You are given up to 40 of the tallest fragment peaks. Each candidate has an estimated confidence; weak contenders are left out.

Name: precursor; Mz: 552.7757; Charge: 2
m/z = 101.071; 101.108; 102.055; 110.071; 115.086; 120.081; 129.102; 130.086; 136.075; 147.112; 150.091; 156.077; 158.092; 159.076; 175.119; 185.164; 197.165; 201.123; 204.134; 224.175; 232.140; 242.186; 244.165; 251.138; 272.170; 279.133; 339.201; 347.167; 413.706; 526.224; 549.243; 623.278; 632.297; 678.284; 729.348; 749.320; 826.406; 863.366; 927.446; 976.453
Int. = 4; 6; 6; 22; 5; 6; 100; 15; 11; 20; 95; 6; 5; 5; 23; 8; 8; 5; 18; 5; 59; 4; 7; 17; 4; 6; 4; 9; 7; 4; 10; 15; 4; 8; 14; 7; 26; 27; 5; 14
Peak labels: 175.119 y1, 232.140 y2, 347.167 y3, 549.243 y5, 678.284 y6, 749.320 y7, 863.366 y8, 976.453 y9, 242.186 b2, 158.092 y1-NH3, 224.175 b2-H2O, 339.201 b3-NH3, 101.108 a1, 102.055 immonium E
Suggested sequence: KLNAEMAN(deam)GR (0.99)
Mods: deamidation on N8 | Monoisotopic mass: 1103.5393 Da | Error: -2.3 ppm | Explained intensity: 30% | Bonds covered: 8 of 9 | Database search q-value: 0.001 | Neutral mass: 1103.537 Da | Stretches of unproven order: M6-A7

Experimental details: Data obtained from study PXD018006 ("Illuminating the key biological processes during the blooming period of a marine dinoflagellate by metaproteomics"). Sample: Prorocentrum donghaiense. Recorded for this sample: material: cells (field phytoplankton); setting: coastal sea, dinoflagellate bloom area; extract: tryptic peptides, high-pH reversed-phase fraction. Proteolytic enzyme: trypsin. Setup: Q Exactive HF, HCD.